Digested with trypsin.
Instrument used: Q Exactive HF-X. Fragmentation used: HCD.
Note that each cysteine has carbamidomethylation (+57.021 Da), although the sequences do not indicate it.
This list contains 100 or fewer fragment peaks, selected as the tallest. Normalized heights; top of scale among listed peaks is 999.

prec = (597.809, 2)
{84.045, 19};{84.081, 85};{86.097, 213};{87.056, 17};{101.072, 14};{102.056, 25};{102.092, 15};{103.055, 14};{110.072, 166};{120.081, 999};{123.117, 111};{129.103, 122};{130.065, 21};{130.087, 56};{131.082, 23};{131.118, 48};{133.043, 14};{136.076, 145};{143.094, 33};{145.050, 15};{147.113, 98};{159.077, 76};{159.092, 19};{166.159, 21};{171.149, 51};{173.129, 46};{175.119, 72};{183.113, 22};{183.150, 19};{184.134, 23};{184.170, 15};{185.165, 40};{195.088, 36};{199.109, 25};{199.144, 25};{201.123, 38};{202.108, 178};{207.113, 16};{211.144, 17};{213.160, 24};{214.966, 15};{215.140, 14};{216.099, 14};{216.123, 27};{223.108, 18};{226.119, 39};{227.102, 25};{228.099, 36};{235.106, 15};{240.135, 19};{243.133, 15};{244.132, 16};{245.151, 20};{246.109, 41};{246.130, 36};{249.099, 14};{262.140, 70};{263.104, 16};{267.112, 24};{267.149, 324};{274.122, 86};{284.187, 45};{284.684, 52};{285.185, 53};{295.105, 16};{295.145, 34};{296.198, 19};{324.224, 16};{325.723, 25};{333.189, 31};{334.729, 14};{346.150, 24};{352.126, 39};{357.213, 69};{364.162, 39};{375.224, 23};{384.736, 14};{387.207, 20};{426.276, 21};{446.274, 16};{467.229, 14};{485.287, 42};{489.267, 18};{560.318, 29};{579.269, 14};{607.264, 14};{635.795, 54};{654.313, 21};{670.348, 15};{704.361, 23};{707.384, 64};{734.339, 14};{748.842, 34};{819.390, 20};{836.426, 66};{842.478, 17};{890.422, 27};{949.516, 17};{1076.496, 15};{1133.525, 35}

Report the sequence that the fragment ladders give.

Given a precursor m/z of 597.809 and a charge of 2+, the neutral mass equals 1193.603 Da.

y ions read from the C-terminal end; the starting point is water plus a proton (19.018):
y1 175.119: +156.101 = R
y3 333.189: +158.070 = a gap that could be A + S, or G + T
y4 446.274: +113.085 = L/I
y5 560.318: +114.044 = N
y6 707.384: +147.066 = F
y7 836.426: +129.042 = E
y8 949.516: +113.090 = L/I
From the final y ion to the full peptide (MH+): 245.09 = a gap that could be M + N

b ladder from the N-terminus, baseline proton = 1.007:
b2 159.077: +158.070 = a gap that could be A + S, or G + T
b3 246.109: +87.032 = S

These singly charged ions give only part of the sequence: (158.070 Da)SLEFNL(158.070 Da)R. L = Leu or Ile.

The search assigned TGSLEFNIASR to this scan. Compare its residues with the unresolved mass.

The gap of 158.070 is TG, calculated 158.069.
The gap of 158.070 is AS, calculated 158.069.
Its calculated mass is 1193.604 Da, and the precursor gives 1193.603.

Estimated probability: 99%
Ions assigned:
* 175.12 = y1
* 333.19 = y3
* 446.27 = y4
* 560.32 = y5
* 707.38 = y6
* 836.43 = y7
* 949.52 = y8
* 159.08 = b2
* 246.11 = b3
* 228.10 = b3-H2O
* 131.08 = a2
* 84.05 = Imm-E-H2O
* 86.10 = Imm-L/I
* 87.06 = Imm-N
* 102.06 = Imm-E
* 120.08 = Imm-F
Likely also present: FFPEHGWADNTNLDK (3+), giving y1 147.11, y2 262.14, b2 295.15, y3 375.22, y4 489.27, y6 704.36, y7 819.39, y8 890.42, y9 1076.50, y10 1133.53